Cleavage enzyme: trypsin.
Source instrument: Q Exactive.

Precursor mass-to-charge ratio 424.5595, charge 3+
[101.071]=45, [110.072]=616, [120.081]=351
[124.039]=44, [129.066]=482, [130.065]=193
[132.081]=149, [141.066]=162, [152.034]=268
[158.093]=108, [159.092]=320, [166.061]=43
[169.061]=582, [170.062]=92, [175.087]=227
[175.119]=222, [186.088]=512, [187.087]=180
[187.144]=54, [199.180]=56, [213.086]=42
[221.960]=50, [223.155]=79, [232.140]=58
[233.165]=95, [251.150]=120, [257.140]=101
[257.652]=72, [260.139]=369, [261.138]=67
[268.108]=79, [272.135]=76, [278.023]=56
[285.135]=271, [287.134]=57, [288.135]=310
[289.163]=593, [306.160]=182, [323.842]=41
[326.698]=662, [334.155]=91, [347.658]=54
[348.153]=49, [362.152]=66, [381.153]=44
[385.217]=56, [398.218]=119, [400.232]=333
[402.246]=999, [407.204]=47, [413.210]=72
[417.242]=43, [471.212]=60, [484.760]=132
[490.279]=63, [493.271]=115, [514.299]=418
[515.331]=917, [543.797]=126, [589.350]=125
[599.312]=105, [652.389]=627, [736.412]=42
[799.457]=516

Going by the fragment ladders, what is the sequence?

The precursor sits at m/z 424.5595 with charge 3+, so the neutral mass is 1270.657 Da.

y series, C-terminal end first, starting from the mass of water plus a proton (19.018):
y1 175.119: +156.101 = R
y2 232.140: +57.021 = G
y3 289.163: +57.023 = G
y4 402.246: +113.083 = L/I
y5 515.331: +113.085 = L/I
y6 652.389: +137.058 = H
y7 799.457: +147.068 = F
Interval from the last y ion to the full peptide (MH+): 472.21 = an unresolved gap

b ladder from the N-terminus, baseline proton = 1.007:
b2 186.088: +185.081 = possibly A + N, or G + Q
b3 287.134: +101.046 = T

The complement of y 799.457 lies 186.08 from b 287.134: W

What the steps support is [185.081]TWFHLLGGR; they leave the rest open. Each L may be isoleucine.

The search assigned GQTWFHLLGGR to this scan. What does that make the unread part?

185.081 Da is GQ, whose residues add up to 185.080.
The whole peptide comes to 1270.657 Da, against 1270.657 measured.

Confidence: 0.99
Matched peaks:
* 101.071 = immonium Q
* 110.072 = immonium H
* 120.081 = immonium F
* 158.093 = a2
* 159.092 = immonium W
* 169.061 = b2-NH3
* 175.119 = y1
* 186.088 = b2
* 223.155 = internal HL-CO
* 232.140 = y2
* 251.150 = internal HL
* 257.140 = internal FH-CO
* 260.139 = internal TW-CO
* 272.135 = y3-NH3
* 285.135 = internal FH
* 287.134 = b3
* 288.135 = internal TW
* 289.163 = y3
* 306.160 = internal WF-CO
* 326.698 = y6++
* 334.155 = internal WF
* 385.217 = y4-NH3
* 398.218 = internal FHL
* 400.232 = y7++
* 402.246 = y4
* 471.212 = internal WFH
* 484.760 = y8-NH3++
* 493.271 = y8++
* 515.331 = y5
* 543.797 = y9++
* 599.312 = y10-NH3++
* 652.389 = y6
* 799.457 = y7